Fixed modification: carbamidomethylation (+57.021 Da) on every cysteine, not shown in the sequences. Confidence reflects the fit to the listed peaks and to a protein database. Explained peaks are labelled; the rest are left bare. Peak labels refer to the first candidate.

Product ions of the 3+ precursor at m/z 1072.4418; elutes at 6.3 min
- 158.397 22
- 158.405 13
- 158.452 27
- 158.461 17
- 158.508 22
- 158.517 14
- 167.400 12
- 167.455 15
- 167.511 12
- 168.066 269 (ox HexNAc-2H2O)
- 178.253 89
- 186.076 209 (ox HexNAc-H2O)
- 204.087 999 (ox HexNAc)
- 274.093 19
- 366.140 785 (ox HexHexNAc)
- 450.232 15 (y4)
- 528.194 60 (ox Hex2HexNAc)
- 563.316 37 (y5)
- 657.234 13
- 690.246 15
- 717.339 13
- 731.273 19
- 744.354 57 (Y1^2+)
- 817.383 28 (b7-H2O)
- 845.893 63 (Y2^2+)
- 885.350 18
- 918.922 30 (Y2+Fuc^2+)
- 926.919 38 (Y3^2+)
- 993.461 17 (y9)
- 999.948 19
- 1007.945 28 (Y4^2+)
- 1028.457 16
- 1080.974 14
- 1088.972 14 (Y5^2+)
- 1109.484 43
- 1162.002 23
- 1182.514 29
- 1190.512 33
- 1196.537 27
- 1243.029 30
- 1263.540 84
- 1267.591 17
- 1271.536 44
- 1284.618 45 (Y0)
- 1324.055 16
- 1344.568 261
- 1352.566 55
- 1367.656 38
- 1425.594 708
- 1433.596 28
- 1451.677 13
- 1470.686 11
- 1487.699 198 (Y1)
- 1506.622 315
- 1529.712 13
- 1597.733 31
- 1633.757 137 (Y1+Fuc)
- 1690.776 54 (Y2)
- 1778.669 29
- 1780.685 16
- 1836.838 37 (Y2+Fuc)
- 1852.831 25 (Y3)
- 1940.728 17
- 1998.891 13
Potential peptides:
#1 YKN[+1930.6923]NSDISSTR (prob. 90%)
Share of listed intensity explained: 58% | Backbone bonds with an ion: 3 of 10 | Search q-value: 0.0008 | Protein: Immunoglobulin heavy constant mu (IGHM, P01871) | Location: 44-54 | Observed mass: 3214.304 Da

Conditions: The sample was taken from Homo sapiens. Proteins were proteolysed with trypsin. Fragmentation was carried out by HCD, with Orbitrap Fusion Lumos as the instrument.